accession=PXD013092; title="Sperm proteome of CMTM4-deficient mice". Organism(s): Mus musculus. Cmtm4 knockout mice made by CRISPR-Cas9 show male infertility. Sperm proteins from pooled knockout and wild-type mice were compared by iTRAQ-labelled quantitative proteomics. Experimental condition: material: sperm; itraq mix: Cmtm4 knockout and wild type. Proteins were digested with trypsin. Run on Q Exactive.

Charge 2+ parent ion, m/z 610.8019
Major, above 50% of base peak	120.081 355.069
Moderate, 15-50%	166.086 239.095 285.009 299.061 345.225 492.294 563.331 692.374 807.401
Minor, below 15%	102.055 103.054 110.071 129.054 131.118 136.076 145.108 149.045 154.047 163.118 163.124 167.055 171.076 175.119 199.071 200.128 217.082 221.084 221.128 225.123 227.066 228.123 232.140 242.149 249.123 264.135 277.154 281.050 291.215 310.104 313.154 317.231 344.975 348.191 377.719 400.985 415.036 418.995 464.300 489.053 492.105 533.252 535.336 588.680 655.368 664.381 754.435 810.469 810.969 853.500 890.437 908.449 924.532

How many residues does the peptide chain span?
9 residues long.

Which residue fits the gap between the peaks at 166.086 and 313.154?
Difference 147.068, in line with phenylalanine (F) (residue mass 147.068).

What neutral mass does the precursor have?
That works out to 1219.589 Da: (m/z − 1.00728) × 2.

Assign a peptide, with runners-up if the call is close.
[+144.1021]-SLFAEDTFF
Estimated confidence: 99%

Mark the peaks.
166.086 (y_1), 313.154 (y_2), 232.140 (b_1), 345.225 (b_2), 492.294 (b_3), 563.331 (b_4), 692.374 (b_5), 807.401 (b_6), 908.449 (b_7), 890.437 (b_7-H2O), 317.231 (a_2), 464.300 (a_3), 535.336 (a_4), 664.381 (a_5), 199.071 (DT-H2O internal), 217.082 (DT internal), 221.128 (TF-CO internal), 249.123 (TF internal), 102.055 (immonium E), 120.081 (immonium F), 145.108 (cleaved tag)

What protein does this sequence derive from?
4-hydroxyphenylpyruvate dioxygenase-like protein (Hpdl, Q8K248), residues 329 to 337.

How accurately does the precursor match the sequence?
The calculated value is m/z 610.8014, and the resulting error is +0.8 ppm.

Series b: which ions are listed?
b1, b2, b3, b4, b5, b6 and b7.